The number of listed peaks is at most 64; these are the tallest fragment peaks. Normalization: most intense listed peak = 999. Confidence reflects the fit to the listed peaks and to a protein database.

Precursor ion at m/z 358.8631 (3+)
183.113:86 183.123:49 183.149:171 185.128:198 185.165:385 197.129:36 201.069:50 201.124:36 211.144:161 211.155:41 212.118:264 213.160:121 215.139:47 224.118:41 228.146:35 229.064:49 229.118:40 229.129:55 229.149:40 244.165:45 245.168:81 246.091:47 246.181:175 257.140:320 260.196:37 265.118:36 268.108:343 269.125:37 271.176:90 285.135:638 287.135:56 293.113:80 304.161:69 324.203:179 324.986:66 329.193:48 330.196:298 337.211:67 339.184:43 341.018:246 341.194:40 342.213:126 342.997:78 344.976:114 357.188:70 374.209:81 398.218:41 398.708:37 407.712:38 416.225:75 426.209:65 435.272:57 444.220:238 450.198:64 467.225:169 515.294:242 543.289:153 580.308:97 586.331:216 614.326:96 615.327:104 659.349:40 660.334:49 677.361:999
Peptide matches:
* LFHPLYER | 0.99
Formula: C52H75N13O12 | Precursor error: +1.5 ppm | Intensity explained: 22% | Cleavages seen: 5 of 7 | Measured neutral mass: 1073.567 Da | Residues whose order the peaks leave open: L1-F2, E7-R8
Peak identities: y2-NH3 = 287.135 | y2 = 304.161 | y5^2+ = 339.184 | PLY internal = 374.209 | b3 = 398.218 | y6-H2O^2+ = 398.708 | y6^2+ = 407.712 | y3-NH3 = 450.198 | y3 = 467.225 | y4 = 580.308 | y5-H2O = 659.349 | y5-NH3 = 660.334 | y5 = 677.361

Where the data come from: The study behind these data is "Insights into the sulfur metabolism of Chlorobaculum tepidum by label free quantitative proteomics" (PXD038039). The sample was obtained from Chlorobaculum tepidum TLS. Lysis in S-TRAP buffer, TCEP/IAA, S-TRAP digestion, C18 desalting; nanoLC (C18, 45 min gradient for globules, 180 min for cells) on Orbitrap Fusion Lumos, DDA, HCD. Recorded for this sample: material: whole cell lysate; time: 40 hours post incubation. Proteolysis was carried out with trypsin. The fragmentation method was HCD.